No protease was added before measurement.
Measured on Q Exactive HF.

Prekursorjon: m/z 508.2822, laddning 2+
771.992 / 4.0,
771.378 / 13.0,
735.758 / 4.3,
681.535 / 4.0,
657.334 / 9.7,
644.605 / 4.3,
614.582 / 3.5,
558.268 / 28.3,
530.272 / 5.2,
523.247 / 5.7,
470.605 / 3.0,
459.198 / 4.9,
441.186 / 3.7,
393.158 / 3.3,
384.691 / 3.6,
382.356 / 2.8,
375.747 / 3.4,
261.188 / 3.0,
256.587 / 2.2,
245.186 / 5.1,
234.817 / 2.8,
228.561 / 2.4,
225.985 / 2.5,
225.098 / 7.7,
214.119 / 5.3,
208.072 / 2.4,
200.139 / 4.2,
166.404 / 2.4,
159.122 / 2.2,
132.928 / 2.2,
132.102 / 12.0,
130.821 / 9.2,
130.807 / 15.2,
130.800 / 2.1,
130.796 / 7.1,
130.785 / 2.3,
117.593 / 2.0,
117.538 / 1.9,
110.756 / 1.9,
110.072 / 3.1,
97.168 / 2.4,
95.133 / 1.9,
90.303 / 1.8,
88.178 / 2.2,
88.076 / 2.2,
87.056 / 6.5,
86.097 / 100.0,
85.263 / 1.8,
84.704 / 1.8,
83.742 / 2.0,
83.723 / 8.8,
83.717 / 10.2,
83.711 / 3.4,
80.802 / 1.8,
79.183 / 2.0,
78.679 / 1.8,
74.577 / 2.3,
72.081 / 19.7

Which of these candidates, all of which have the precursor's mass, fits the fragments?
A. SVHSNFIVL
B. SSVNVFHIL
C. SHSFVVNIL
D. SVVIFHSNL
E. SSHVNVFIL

The answer is C.

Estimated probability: 0.99
Peaks accounted for:
132.102  y1
245.186  y2
225.098  b2
459.198  b4
558.268  b5
657.334  b6
771.378  b7
441.186  b4-H2O
530.272  a5
214.119  internal-VN
72.081  Imm-V
86.097  Imm-L/I
87.056  Imm-N
110.072  Imm-H